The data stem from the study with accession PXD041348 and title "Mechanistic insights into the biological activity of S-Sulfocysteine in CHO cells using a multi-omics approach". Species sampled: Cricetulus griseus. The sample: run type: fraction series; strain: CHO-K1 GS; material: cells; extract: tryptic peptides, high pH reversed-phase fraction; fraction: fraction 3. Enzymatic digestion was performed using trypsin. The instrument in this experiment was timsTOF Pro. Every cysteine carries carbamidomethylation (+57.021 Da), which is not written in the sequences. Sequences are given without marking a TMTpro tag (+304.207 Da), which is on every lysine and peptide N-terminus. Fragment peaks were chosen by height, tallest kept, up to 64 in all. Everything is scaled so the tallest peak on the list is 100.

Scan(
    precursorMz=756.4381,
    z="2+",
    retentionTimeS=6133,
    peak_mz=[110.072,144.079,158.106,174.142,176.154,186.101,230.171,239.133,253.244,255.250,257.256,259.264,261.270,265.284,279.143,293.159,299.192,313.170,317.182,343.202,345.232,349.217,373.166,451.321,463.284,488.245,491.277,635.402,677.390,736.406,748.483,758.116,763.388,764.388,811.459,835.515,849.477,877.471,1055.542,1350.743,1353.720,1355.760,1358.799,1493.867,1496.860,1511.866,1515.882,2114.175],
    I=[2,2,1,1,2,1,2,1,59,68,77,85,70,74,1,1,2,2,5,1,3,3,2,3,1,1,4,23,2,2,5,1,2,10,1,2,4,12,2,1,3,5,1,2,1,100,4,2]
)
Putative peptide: GEWSLPSK
ID confidence: fairly high, 90%
Formula: C57[13C]14H112N12[15N]4O19
Precursor error: -1.6 ppm
Bond coverage: 5 of 7
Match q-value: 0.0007
Order not fixed by the main ion series: G1-E2, P6-S7
Fragment assignments:
| m/z | ion |
|---|---|
| 451.32 | y1 |
| 463.28 | a2 |
| 491.28 | b2 |
| 635.40 | y3 |
| 748.48 | y4 |
| 764.39 | b4 |
| 835.52 | y5 |
| 849.48 | a5 |
| 877.47 | b5 |
| 1511.87 | prec |